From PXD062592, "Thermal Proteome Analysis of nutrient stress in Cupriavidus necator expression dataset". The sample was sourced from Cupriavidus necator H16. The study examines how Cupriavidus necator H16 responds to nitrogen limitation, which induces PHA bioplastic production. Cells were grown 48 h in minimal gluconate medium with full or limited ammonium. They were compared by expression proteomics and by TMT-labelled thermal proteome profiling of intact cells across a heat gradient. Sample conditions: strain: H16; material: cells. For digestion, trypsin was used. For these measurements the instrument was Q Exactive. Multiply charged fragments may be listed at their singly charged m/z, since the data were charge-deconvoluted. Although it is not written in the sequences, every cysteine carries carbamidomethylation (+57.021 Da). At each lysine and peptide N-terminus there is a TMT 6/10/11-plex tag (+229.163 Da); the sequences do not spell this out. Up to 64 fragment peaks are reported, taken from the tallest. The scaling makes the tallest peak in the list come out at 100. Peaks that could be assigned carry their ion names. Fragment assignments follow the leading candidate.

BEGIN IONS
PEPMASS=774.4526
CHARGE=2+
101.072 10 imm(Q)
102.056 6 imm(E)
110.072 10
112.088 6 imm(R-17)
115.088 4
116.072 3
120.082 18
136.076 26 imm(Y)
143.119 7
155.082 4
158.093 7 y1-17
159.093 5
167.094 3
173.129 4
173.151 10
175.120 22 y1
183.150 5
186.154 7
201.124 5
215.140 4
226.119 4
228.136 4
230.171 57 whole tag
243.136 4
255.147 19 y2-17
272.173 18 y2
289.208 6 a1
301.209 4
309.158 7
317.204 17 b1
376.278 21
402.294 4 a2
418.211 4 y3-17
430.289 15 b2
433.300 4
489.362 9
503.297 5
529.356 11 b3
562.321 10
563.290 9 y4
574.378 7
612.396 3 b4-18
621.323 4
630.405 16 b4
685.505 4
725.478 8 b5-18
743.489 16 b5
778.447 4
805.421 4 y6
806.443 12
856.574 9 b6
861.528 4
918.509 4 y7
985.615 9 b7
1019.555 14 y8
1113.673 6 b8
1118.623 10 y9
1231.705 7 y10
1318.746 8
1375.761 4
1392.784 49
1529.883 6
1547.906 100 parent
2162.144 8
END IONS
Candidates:
  SLVTILEQYPR (prob. 0.99)
PTMs: only the fixed ones
Molecular formula: C68[13C]4H119N16[15N]O20
Calculated monoisotopic mass: 1546.8922 Da
Bond coverage: 10 of 10
Source protein: NAD-glutamate dehydrogenase (gudB, Q0KBX7)
Residues: 371-381
Protein's organism: Cupriavidus necator
Observed mass: 1546.891 Da
Order not fixed by the main ion series: none